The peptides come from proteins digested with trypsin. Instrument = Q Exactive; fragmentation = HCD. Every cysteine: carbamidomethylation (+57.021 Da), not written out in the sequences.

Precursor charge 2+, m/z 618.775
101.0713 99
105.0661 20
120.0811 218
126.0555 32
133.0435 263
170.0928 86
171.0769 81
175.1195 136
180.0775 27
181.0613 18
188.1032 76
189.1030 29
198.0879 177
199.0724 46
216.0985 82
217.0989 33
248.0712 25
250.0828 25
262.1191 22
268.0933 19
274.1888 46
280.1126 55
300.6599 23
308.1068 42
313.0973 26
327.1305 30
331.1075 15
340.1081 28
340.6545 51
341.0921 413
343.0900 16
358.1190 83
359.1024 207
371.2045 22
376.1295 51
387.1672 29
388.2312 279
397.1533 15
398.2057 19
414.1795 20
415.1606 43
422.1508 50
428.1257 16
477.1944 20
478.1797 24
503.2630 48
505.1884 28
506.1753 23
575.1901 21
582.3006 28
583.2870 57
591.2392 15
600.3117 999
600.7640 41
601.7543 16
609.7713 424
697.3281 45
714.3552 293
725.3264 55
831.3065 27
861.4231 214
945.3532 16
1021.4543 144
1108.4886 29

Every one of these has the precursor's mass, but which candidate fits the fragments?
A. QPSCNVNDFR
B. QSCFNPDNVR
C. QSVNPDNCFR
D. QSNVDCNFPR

(B)
b and y ions matched: 2 for A, 12 for B, 4 for C and 4 for D.

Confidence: secure, 99%
Explained peaks: 101.07 is a1; 120.08 is F immonium; 133.04 is C(cam) immonium; 175.12 is y1; 188.10 is a2; 198.09 is b2-H2O; 199.07 is b2-NH3; 216.10 is b2; 248.07 is int(SC); 262.12 is int(FN); 274.19 is y2; 280.11 is int(CF-CO); 300.66 is y5++; 308.11 is int(CF); 327.13 is int(NPD); 358.12 is b3-H2O; 359.10 is b3-NH3; 371.20 is y3-NH3; 376.13 is b3; 388.23 is y3; 422.15 is int(CFN); 503.26 is y4; 505.19 is b4-H2O; 506.18 is b4-NH3; 582.30 is y5-H2O; 583.29 is y5-NH3; 600.31 is y5; 609.77 is p-H2O++; 697.33 is y6-NH3; 714.36 is y6; 831.31 is b7-H2O; 861.42 is y7; 945.35 is b8-H2O; 1021.45 is y8; 1108.49 is y9